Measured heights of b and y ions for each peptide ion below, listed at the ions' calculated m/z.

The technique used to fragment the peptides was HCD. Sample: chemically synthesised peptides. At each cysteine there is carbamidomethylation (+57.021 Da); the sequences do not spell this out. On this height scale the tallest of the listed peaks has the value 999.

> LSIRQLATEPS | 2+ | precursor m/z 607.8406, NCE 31
106.05 30 y1+
201.12 10 b2+
203.10 999 y2+
332.15 10 y3+
470.31 30 b4+
598.37 30 b5+
711.45 60 b6+
782.49 120 b7+
883.54 110 b8+
1012.58 779 b9+

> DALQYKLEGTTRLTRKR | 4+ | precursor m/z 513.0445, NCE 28
187.07 384 b2+
300.16 154 b3+
363.56 230 y9+++
444.27 154 y11+++
486.97 230 y12+++
541.32 999 y13+++
544.84 154 y9++
584.01 768 y14+++
609.36 154 y10++
621.70 999 y15+++
665.90 154 y11++

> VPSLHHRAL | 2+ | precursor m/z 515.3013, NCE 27
197.13 40 b2+
317.18 40 y5++
359.24 40 y3+
373.72 40 y6++
414.24 50 b7++
417.24 110 y7++
465.77 999 y8++
496.30 180 y4+
534.30 60 b5+
633.36 190 y5+
746.44 40 y6+
833.47 180 y7+
930.53 70 y8+

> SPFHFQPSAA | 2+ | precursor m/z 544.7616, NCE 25
161.09 340 y2+
185.09 110 b2+
248.12 40 y3+
345.18 599 y4+
372.68 70 b6++
421.20 150 b7++
464.72 340 b8++
469.22 60 b4+
500.24 440 b9++
616.29 90 b5+
744.35 999 b6+
841.40 20 b7+
904.43 30 y8+
928.43 320 b8+
999.47 80 b9+

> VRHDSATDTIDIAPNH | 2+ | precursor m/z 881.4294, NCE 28
156.08 350 y1+
256.18 30 b2+
270.12 60 y2+
367.17 999 y3+
393.24 20 b3+
438.21 290 y4+
492.23 20 b9++
508.26 120 b4+
551.29 160 y5+
606.29 210 b11++
662.83 60 b12++
666.33 80 b6+
698.35 100 b13++
746.87 20 b14++
753.84 10 y14++
767.38 30 b7+
779.40 20 y7+
803.89 40 b15++
880.45 80 y8+
882.41 160 b8+
983.45 20 b9+
995.48 20 y9+
1096.54 90 b10+
1211.57 340 b11+
1254.60 40 y12+
1324.65 200 b12+
1395.69 759 b13+
1506.68 30 y14+
1606.78 100 b15+

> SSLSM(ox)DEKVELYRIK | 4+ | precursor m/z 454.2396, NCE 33
147.11 839 y1+
175.07 639 b2+
260.20 130 y2+
288.16 40 b3+
290.18 70 y4++
346.73 190 y5++
393.24 50 y9+++
411.25 100 y6++
416.30 260 y3+
460.78 220 y7++
480.59 130 y11+++
509.60 410 y12+++
524.83 290 y8++
547.30 60 y13+++
579.36 729 y4+
589.35 460 y9++
646.86 739 y10++
692.45 589 y5+
720.38 330 y11++
763.90 999 y12++
821.49 769 y6+
920.56 480 y7+
1048.65 110 y8+
1292.72 60 y10+

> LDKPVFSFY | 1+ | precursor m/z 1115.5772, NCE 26
329.15 30 y2+
357.21 60 b3+
416.18 20 y3+
454.27 70 b4+
553.33 460 b5+
563.25 80 y4+
700.40 609 b6+
759.37 999 y6+
787.43 470 b7+
887.47 340 y7+
934.50 709 b8+
1002.49 50 y8+

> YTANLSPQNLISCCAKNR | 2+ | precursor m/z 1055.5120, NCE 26
175.12 90 y1+
289.16 190 y2+
417.26 60 y3+
450.20 200 b4+
563.28 220 b5+
648.32 50 y5+
650.31 290 b6+
730.86 430 y12++
774.37 519 y13++
808.36 90 y6+
830.92 190 y14++
887.94 340 y15++
895.39 529 y7+
923.46 410 y16++
1008.47 340 y8+
1102.55 60 b10+
1121.56 90 y9+
1215.64 100 b11+
1235.60 100 y10+
1460.71 999 y12+
1547.74 420 y13+